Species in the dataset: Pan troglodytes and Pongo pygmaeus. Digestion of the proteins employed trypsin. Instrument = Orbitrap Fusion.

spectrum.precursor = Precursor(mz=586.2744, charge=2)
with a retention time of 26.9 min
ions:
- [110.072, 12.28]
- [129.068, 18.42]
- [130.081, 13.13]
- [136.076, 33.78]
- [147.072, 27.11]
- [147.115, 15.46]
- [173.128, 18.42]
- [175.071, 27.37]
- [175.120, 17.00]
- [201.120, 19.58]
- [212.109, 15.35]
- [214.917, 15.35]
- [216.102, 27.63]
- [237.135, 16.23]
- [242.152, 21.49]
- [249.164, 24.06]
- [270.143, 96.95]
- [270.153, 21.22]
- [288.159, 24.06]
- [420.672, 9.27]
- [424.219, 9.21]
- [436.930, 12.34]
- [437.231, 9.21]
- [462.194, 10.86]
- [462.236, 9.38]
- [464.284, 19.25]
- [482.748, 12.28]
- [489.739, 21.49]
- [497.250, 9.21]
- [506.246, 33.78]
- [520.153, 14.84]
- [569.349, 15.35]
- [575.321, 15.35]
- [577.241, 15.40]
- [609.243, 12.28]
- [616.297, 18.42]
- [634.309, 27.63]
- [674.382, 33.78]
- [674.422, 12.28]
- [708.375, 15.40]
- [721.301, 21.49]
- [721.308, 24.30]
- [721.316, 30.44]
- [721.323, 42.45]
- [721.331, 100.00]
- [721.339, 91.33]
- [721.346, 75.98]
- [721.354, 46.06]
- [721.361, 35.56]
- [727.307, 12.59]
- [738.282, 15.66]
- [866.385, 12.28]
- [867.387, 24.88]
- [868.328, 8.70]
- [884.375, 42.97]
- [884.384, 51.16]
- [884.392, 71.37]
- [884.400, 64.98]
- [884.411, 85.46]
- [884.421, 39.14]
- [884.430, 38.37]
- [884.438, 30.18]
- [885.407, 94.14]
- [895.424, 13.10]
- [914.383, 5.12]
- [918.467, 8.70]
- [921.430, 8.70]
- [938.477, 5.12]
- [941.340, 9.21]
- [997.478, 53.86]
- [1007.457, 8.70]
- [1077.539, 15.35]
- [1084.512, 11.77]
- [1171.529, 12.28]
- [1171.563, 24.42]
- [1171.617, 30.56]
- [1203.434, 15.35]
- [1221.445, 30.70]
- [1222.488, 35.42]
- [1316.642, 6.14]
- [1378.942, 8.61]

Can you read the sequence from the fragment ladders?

With a charge of 2+, the precursor at m/z 586.2744 amounts to 1170.534 Da as a neutral molecule.

y ions read from the C-terminal end; the starting point is water plus a proton (19.018):
y1 147.115: +128.097 = K
y? 506.246: +359.131 = unidentified residues
y? 634.309: +128.063 = Q
y? 721.339: +87.030 = S
y? 884.400: +163.061 = Y
y? 997.478: +113.078 = L/I
y? 1084.512: +87.034 = S
Delta mass, final y ion to intact peptide (MH+): 87.03 = S

b series, N-terminal residue first, counted from a proton (1.007):
b2 175.071: +174.064 = a gap consistent with S + S
b3 288.159: +113.088 = L/I

Reading, N- to C-terminus: SSLYSQ{359.131}K (unresolved stretches are given as masses). I and L are not distinguished.

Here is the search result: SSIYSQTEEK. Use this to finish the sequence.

359.131: TEE, 359.133 by calculation
Peptide mass: 1170.540 Da (calculated).

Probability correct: 0.99
Fragment assignments:
| m/z | ion |
|---|---|
| 270.143 | b(3)-H2O+ |
| 721.339 | y(6)+ |
| 884.400 | y(7)+ |
| 997.478 | y(8)+ |
| 136.076 | immonium Y |
| 506.246 | y(4)+ |
| 634.309 | y(5)+ |
| 175.071 | b(2)+ |
| 867.387 | y(7)-NH3+ |
| 288.159 | b(3)+ |
| 616.297 | y(5)-H2O+ |
| 147.115 | y(1)+ |
| 866.385 | y(7)-H2O+ |
| 1084.512 | y(9)+ |